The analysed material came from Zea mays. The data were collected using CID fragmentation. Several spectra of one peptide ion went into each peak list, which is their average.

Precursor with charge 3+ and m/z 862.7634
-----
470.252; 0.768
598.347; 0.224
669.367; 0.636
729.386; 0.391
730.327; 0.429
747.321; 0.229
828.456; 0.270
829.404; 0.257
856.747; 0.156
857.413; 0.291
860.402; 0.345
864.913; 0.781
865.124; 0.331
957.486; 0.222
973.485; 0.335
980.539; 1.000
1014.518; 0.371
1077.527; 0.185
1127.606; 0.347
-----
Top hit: TPSFADQLIEADNGLGEVMKPPEK (0.90)
Mods: none | Monoisotopic mass: 2585.2683 Da | Intensity explained: 51%
Fragment ions:
470.252 → y4
598.347 → y5
729.386 → y6
828.456 → y7
957.486 → y8
1014.518 → y9
1127.606 → y10
1077.527 → y20^2
747.321 → b7
860.402 → b8
973.485 → b9
856.747 → precursor-H2O^3